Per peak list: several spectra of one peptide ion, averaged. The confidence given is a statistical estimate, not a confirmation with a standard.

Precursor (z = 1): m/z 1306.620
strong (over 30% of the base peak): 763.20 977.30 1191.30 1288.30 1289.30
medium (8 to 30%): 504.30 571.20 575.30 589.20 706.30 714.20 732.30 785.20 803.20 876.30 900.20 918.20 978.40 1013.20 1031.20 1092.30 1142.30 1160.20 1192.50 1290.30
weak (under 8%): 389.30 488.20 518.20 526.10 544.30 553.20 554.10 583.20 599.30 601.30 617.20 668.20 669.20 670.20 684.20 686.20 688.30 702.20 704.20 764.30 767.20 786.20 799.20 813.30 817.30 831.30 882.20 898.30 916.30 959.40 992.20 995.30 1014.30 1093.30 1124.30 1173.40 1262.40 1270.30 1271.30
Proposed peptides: {"DVDTLGMADIEK": "99%"}
Elemental formula: C54H91N13O22S; Theoretical neutral mass: 1305.6122 Da; Cleavages seen: 11 of 11; From protein: Dihydrolipoyllysine-residue succinyltransferase component of 2-oxoglutarate dehydrogenase complex (sucB, P0AFG6); Organism: Escherichia coli; Order not shown by the fragments: none
Fragment matches: 504.30: y4, 575.30: y5, 706.30: y6, 763.20: y7, 876.30: y8, 977.30: y9, 1092.30: y10, 1191.30: y11, 732.30: b7, 803.20: b8, 918.20: b9, 1031.20: b10, 1160.20: b11, 714.20: b7-H2O, 785.20: b8-H2O, 900.20: b9-H2O, 1013.20: b10-H2O, 1142.30: b11-H2O, 1288.30: prec-H2O, 1289.30: prec-NH3, 764.30: y7 isotope, 786.20: b8-H2O isotope, 978.40: y9 isotope, 1014.30: b10-H2O isotope, 1093.30: y10 isotope, 1192.50: y11 isotope

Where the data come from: Sampled organism(s): Escherichia coli. Fragmentation method: CID. MS2 resolution: low (0.5 m/z tolerance).